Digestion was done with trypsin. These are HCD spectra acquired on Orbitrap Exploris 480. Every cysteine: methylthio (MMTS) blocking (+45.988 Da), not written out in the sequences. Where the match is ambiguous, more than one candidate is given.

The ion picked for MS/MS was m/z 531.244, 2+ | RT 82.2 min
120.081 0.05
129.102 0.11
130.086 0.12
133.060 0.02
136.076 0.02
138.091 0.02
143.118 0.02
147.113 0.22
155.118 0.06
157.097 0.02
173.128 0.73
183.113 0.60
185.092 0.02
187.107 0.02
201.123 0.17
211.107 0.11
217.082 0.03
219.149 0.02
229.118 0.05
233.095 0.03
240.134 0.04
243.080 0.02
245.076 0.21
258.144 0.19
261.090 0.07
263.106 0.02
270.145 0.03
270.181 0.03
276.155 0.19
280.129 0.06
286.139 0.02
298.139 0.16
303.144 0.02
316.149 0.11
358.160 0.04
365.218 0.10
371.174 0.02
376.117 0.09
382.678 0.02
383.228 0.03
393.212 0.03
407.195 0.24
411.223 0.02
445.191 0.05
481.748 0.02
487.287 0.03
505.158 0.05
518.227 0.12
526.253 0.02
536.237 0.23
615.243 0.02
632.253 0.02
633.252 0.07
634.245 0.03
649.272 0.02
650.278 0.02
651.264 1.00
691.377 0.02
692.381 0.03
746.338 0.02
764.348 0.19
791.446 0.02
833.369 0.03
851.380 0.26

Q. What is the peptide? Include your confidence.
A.
* (-17.03)-QVSLDEMEK, 0.99

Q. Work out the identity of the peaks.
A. 129.102 [y_1-H2O]; 130.086 [y_1-NH3]; 147.113 [y_1]; 173.128 [internal-SL-CO]; 183.113 [a_2]; 187.107 [internal-VS]; 201.123 [internal-SL]; 211.107 [b_2]; 217.082 [internal-DE-CO]; 229.118 [internal-LD]; 233.095 [internal-EM-CO]; 243.080 [internal-EM-H2O]; 245.076 [internal-DE]; 258.144 [y_2-H2O]; 261.090 [internal-EM]; 270.145 [a_3]; 276.155 [y_2]; 280.129 [b_3-H2O]; 298.139 [b_3]; 316.149 [internal-SLD]; 358.160 [internal-LDE]; 376.117 [internal-DEM]; 382.678 [y_6++]; 383.228 [a_4]; 393.212 [b_4-H2O]; 407.195 [y_3]; 411.223 [b_4]; 445.191 [internal-SLDE]; 505.158 [internal-DEME]; 518.227 [y_4-H2O]; 526.253 [b_5]; 536.237 [y_4]; 633.252 [y_5-H2O]; 651.264 [y_5]; 746.338 [y_6-H2O]; 764.348 [y_6]; 833.369 [y_7-H2O]; 851.380 [y_7]

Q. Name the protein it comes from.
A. RRM domain-containing protein (AXG93_412s1230, A0A176VMV3), residues 625 to 633; it is shared, with other genes numbering 1.

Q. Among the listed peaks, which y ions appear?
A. y1, y2, y3, y4, y5, y6 and y7.

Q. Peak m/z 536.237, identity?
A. The peak at m/z 536.237 belongs to y_4, i.e. the last 4 residues (EMEK), charge 1+.